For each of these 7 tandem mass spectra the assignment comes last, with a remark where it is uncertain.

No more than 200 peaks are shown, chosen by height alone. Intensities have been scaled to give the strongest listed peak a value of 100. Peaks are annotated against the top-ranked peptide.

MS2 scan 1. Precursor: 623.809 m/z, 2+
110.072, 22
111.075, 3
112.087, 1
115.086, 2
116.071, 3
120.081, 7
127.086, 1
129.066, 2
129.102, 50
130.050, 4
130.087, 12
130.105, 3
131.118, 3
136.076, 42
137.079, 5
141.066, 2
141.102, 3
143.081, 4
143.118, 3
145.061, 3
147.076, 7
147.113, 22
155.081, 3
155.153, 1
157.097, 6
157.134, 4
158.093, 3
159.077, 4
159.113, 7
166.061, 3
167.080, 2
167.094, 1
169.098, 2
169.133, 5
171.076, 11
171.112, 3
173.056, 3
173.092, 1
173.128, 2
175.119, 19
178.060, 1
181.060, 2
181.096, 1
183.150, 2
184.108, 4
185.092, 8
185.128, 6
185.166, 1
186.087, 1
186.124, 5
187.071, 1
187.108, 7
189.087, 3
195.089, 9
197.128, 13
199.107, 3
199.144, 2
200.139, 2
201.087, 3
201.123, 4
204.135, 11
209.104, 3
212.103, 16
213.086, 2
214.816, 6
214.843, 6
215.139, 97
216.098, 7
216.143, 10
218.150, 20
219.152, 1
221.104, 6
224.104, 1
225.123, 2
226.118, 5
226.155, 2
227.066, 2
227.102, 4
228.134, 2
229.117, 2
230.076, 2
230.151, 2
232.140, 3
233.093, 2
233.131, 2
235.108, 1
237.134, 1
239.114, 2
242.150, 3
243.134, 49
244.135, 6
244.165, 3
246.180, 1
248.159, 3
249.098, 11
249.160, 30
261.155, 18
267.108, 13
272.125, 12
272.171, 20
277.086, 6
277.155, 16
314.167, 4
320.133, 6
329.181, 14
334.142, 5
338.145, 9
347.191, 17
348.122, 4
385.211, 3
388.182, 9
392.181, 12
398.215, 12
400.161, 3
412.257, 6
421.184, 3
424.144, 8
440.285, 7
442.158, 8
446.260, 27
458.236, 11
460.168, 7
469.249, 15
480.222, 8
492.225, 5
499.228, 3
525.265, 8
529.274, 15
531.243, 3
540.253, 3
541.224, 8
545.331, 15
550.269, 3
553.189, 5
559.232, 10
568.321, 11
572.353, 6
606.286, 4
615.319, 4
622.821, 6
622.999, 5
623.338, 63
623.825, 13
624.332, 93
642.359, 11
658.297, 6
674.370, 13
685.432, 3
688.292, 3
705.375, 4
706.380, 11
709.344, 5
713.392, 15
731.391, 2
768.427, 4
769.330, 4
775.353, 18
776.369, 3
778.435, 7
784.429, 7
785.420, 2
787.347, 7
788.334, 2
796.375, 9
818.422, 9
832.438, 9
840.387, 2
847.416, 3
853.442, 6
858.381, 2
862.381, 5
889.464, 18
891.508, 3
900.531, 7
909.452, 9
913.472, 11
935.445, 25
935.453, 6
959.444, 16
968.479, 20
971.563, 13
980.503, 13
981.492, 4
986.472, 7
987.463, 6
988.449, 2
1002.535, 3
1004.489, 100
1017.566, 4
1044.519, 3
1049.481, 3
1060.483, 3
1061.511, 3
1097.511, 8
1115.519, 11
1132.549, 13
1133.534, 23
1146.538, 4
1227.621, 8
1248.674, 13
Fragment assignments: y2 (272.171); y1 (175.119); y7 (713.392); y5 (529.274); y6 (642.359); y9 (913.472); y4 (458.236); b2 (187.108); y8 (784.429); a2 (159.113); b3 (334.142); y1-NH3 (158.093); b2-H2O (169.098); immonium R-NH3 (112.087)
Call: SVM(ox)EAAIAGEPR
Confidence: 0.90
Alternatives: none close
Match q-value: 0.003 | Observed mass: 1245.603 Da

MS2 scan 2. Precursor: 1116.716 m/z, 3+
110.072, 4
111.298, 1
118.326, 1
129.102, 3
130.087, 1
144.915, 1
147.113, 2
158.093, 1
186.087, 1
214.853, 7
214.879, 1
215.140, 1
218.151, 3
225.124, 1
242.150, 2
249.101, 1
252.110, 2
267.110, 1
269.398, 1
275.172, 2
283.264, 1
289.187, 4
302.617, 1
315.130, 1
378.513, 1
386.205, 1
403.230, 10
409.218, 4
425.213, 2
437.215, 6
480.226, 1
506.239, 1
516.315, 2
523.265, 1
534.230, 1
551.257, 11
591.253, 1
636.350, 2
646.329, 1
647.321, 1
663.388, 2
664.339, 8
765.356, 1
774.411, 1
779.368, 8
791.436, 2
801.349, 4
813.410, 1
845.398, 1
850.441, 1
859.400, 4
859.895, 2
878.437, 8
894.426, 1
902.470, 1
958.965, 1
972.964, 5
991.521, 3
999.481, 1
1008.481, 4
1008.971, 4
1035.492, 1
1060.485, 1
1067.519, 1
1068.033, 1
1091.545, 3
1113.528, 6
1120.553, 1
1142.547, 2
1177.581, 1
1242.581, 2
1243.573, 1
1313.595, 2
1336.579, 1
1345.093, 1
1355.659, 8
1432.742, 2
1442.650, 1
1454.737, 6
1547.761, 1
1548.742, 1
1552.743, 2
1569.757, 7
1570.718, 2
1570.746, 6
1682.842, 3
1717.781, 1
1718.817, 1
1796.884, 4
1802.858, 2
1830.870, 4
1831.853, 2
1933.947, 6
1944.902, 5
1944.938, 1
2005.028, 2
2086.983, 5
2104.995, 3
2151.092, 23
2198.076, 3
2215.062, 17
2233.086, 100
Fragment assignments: none
Call: unassigned
Observed mass: 3347.126 Da

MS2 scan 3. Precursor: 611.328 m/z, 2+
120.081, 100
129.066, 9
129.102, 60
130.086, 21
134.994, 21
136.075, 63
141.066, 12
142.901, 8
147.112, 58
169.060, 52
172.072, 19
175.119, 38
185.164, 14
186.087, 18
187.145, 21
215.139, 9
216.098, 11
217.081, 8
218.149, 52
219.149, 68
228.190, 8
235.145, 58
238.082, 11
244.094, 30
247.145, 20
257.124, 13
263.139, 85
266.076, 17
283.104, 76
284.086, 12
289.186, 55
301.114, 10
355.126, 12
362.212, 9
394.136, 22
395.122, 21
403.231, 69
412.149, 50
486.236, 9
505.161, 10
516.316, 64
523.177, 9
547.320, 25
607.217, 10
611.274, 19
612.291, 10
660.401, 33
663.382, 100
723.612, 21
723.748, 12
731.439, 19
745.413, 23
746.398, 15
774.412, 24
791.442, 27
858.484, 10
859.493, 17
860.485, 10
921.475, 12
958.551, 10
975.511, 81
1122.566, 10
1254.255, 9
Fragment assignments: immonium F (120.081); y9 (975.511); a2 (219.149); y1 (175.119); y6 (660.401); y5 (547.320); b2 (247.145); y7 (731.439); y10 (1122.566); y8 (860.485)
Call: VFDEALTSLAR
Confidence: 0.98
Alternatives: none close
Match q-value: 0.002 | Observed mass: 1220.641 Da

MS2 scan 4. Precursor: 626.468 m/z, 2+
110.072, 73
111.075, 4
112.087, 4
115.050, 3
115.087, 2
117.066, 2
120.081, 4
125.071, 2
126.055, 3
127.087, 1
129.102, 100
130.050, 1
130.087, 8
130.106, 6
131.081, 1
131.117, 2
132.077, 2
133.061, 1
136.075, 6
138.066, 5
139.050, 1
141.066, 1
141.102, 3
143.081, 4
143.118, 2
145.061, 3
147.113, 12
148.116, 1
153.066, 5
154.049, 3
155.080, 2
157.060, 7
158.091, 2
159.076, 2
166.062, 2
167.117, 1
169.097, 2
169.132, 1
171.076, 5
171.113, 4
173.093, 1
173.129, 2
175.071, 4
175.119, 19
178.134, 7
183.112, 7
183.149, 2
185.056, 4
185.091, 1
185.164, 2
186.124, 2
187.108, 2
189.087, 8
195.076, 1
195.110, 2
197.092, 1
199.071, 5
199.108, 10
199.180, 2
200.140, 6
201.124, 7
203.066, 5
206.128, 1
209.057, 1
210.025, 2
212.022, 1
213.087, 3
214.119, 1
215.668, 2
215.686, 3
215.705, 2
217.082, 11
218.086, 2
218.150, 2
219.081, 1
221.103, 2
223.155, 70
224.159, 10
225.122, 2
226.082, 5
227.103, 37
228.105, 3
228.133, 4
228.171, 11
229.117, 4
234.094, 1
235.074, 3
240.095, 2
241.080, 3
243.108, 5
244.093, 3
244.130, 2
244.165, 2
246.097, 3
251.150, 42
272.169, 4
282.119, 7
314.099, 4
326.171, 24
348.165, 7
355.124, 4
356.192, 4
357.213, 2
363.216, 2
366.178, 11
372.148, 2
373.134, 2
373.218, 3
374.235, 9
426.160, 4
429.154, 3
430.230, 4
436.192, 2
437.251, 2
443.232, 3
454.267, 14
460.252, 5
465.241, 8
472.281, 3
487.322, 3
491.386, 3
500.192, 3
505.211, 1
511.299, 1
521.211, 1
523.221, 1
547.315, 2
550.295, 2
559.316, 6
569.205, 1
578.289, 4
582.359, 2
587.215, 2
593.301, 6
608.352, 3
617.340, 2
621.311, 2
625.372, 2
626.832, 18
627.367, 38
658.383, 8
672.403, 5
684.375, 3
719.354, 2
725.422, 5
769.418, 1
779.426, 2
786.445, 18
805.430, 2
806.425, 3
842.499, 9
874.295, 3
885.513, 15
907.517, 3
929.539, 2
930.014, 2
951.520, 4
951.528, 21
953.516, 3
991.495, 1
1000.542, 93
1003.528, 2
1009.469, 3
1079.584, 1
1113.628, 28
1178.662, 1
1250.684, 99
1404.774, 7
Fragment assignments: none
Call: no reliable match
Observed mass: 1250.921 Da

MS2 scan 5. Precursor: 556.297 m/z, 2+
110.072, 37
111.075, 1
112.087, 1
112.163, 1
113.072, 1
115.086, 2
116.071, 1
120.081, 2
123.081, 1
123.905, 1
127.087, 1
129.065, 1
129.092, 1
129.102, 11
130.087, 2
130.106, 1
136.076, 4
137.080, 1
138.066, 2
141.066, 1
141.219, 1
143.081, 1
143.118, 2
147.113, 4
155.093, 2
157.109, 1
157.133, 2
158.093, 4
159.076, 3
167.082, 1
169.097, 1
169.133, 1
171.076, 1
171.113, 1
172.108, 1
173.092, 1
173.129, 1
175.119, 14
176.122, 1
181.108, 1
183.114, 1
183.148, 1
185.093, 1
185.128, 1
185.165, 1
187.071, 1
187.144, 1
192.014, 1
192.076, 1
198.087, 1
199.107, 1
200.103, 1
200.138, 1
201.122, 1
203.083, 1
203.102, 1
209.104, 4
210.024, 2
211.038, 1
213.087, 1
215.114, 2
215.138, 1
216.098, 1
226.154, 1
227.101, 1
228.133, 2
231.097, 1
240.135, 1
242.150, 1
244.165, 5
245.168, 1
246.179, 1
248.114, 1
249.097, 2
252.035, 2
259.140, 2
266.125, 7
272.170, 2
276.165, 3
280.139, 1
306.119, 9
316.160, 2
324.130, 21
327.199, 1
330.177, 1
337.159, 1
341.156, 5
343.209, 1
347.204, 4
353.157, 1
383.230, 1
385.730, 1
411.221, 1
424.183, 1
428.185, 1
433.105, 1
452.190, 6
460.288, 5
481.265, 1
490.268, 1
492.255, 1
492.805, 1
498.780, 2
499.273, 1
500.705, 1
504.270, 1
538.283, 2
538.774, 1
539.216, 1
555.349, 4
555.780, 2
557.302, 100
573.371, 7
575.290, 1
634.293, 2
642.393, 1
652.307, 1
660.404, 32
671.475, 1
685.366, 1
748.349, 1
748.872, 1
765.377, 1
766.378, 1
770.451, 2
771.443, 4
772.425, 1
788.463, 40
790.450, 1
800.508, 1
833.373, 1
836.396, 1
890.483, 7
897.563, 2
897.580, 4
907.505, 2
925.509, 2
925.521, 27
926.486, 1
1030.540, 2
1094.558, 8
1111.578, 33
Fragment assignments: none
Call: unassigned
Observed mass: 1110.579 Da

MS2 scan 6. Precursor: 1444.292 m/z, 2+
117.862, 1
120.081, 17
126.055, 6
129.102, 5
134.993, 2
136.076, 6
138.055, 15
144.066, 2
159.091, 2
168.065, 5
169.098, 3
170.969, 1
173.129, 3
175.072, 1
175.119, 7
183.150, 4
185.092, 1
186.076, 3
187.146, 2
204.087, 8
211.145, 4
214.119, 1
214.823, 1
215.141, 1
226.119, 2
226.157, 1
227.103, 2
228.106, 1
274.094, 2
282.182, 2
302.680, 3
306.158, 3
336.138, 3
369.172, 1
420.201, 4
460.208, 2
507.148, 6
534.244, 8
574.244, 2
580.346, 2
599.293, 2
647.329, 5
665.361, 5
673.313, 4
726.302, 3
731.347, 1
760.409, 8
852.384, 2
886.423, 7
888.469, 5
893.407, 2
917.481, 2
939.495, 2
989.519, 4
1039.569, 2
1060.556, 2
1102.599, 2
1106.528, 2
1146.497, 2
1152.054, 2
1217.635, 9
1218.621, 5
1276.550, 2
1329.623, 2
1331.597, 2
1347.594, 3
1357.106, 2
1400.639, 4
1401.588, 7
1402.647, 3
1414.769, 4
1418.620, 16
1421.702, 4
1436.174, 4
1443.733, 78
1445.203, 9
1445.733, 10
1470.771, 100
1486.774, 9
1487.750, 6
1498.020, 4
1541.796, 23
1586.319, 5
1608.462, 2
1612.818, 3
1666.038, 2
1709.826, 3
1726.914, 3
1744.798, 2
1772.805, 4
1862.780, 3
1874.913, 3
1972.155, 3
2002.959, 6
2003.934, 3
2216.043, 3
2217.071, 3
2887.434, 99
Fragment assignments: none
Call: unknown
Observed mass: 2886.569 Da

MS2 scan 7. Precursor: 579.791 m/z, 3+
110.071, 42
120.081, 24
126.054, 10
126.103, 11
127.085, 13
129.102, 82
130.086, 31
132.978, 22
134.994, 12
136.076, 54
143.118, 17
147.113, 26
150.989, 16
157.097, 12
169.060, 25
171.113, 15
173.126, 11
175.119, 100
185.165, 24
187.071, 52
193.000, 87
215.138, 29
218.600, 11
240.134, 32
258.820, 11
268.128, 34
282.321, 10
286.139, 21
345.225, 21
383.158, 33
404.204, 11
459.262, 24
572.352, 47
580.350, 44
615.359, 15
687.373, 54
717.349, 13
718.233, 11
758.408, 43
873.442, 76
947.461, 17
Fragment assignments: none
Call: none found
Observed mass: 1736.351 Da

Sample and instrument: The sample analysed here came from Brachypodium distachyon. The proteins had been digested by trypsin. Tandem mass spectra were obtained on Q Exactive HF. Processing: isotope clusters collapsed and converted to charge 1; other peaks left as measured.